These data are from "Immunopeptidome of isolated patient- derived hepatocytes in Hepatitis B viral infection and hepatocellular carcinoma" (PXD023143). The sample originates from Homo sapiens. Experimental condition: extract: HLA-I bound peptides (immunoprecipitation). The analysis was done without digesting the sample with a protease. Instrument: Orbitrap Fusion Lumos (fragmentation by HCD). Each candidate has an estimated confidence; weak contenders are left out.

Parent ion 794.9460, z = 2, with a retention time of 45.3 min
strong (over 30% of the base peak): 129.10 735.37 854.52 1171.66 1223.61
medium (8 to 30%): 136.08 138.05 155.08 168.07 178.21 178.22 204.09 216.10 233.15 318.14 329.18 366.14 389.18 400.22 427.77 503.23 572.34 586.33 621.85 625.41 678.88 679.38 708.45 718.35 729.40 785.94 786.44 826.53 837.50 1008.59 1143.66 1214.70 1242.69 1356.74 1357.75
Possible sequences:
1) KVRIQTQPGYANTL (0.99)
Molecular formula: C70H117N21O21
Calculated mass: 1587.8733 Da
Precursor mass error: +2.6 ppm
Intensity explained: 72%
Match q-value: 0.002
From protein: Solute carrier family 25 member 3 (SLC25A3, Q00325)
Location: 187-200
Taxon: Homo sapiens
Precursor neutral mass: 1587.877 Da
Ion assignments: 136.08 is imm Y | 155.08 is PG internal | 216.10 is NT internal | 233.15 is y2 | 318.14 is PGY internal | 329.18 is y3-H2O | 389.18 is PGYA internal | 400.22 is y4-H2O | 427.77 is b7++ | 503.23 is PGYAN internal | 586.33 is b10++ | 621.85 is b11++ | 625.41 is b5 | 678.88 is b12++ | 679.38 is b12++ isotope | 708.45 is b6-H2O | 718.35 is y7-NH3 | 729.40 is b13++ | 735.37 is y7 | 785.94 is prec-H2O++ | 786.44 is prec-NH3++ | 826.53 is a7 | 837.50 is b7-NH3 | 854.52 is b7 | 1008.59 is b9 | 1143.66 is a10 | 1171.66 is b10 | 1214.70 is a11 | 1242.69 is b11 | 1356.74 is b12 | 1357.75 is b12 isotope